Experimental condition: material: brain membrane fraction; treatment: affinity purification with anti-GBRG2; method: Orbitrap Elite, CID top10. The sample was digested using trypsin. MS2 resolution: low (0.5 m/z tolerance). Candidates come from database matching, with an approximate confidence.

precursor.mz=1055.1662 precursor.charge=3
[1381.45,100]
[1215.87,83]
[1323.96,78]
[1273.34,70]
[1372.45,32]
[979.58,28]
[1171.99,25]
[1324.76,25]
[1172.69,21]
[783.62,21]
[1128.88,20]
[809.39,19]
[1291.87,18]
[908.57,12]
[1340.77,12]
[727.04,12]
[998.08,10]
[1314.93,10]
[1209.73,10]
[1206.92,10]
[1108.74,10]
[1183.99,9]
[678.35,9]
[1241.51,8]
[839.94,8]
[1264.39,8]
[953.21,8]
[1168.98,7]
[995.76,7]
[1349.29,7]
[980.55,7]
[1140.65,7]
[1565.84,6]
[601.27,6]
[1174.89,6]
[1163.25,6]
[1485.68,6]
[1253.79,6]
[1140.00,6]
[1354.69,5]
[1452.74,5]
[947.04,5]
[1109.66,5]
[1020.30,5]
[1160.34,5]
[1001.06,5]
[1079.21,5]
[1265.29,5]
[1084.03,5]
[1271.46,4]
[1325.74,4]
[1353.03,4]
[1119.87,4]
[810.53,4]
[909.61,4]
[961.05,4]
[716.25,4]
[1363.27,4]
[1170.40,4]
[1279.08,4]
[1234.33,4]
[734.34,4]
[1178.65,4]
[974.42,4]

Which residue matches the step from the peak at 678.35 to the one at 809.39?
Between the peaks lies a gap of 131.04, matching methionine (M), for which the residue mass is 131.04.

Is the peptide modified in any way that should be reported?
Yes. Reportable: oxidation on M10.

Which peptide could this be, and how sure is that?
1. SDSLDTDSSM(+15.99)DTTLILKDTEAVMAFLEAK (99%)

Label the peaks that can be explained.
- 678.35: y6
- 809.39: y7
- 908.57: y8
- 979.58: y9
- 1108.74: y10
- 1209.73: y11
- 1452.74: y13
- 727.04: y13++
- 1565.84: y14
- 783.62: y14++
- 839.94: y15++
- 947.04: y17++
- 1171.99: y21++
- 1215.87: y22++
- 1273.34: y23++
- 1323.96: y24++
- 1381.45: y25++
- 734.34: b7
- 1170.40: b11
- 1271.46: b12
- 1372.45: b13
- 1485.68: b14
- 1279.08: b24++
- 1206.92: y22-H2O++
- 1264.39: y23-H2O++
- 1314.93: y24-H2O++
- 601.27: b6-H2O
- 716.25: b7-H2O
- 1128.88: y20++ or b21++
- 810.53: y7 M+1
- 909.61: y8 M+1
- 980.55: y9 M+1
- 1109.66: y10 M+1